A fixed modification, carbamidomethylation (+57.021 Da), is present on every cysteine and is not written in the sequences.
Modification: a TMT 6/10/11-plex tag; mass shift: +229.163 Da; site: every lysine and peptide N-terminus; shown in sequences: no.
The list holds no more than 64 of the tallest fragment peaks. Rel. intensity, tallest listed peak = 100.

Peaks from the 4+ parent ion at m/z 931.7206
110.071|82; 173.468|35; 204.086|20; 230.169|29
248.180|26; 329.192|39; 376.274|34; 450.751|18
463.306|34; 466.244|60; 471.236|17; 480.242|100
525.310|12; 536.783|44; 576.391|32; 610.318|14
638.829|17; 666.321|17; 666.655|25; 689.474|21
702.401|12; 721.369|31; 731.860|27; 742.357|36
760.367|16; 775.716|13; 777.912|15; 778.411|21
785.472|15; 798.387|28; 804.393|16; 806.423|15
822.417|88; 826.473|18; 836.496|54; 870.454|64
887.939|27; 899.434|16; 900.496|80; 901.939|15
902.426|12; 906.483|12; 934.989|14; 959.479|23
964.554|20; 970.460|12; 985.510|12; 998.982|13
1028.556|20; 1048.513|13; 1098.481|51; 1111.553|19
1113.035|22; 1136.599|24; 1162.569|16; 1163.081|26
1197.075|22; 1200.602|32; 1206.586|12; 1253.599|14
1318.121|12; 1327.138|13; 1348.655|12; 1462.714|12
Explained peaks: 329.192 (y3 +PGR) | 702.401 (y6 +LM(+15.99)I) | 900.496 (y8 +PT) | 450.751 (y8^2+) | 1028.556 (y9 +Q) | 1200.602 (y11 +GD) | 721.369 (b4) | 822.417 (b5 +T) | 959.479 (b6 +H) | 480.242 (b6^2+) | 536.783 (b7^2+ +I) | 610.318 (b8^2+ +F) | 638.829 (b9^2+ +G) | 1462.714 (b11 +AD) | 731.860 (b11^2+) | 760.367 (b12^2+ +G) | 901.939 (b14^2+ +PW) | 970.460 (b15^2+ +H) | 998.982 (b16^2+ +G) | 666.321 (b16^3+) | 1048.513 (b17^2+ +V) | 1113.035 (b18^2+ +E) | 742.357 (b18^3+) | 1162.569 (b19^2+ +V) | 804.393 (b20^3+ +S) | 1348.655 (b23^2+ +IGD) | 899.434 (b23^3+) | 525.310 (y5-CH4SO) | 836.496 (y8-CH4SO) | 964.554 (y9-CH4SO) | 1136.599 (y11-CH4SO) | 1318.121 (y25-NH3^2+) | 471.236 (b6-H2O^2+) | 1197.075 (b20-H2O^2+) | 110.071 (imm(H)) | 230.169 (whole tag) | 666.655 (b16^3+ 13C)
Ranked matches:
1. FTENTHIFGADGPWHGVEVSIGDQPTLM(+15.99)IPGR [highly likely]
PTMs: oxidation on M28; Elemental formula: C164[13C]4H252N43[15N]O50S; Error: +4.8 ppm; Matched intensity: 61%; Bond coverage: 20 of 31; From protein: Peptidase A1 domain-containing protein (CTHT_0021410, G0S3I8); Position in protein: 28-59; Taxon: Chaetomium thermophilum; Observed mass: 3722.853 Da

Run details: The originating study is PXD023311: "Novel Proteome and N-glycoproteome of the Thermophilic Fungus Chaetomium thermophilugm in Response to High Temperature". Origin (species): Thermochaetoides thermophila. Mycelium ground in liquid nitrogen, phenol extraction, trypsin digestion, TMT-10plex labelling, high-pH reversed-phase fractionation; HILIC glycopeptide enrichment with PNGase F deglycosylation; nanoLC-MS/MS data-dependent acquisition on Orbitrap. Sample details: strain: CGMCC 3.17990; material: mycelium; medium: CCM medium; time: 3 days growth; temperature: 30, 50 and 55 °C mixed in one TMT set; fraction: 6. Digested with trypsin. The instrument was Q Exactive Plus, and the fragmentation method was HCD.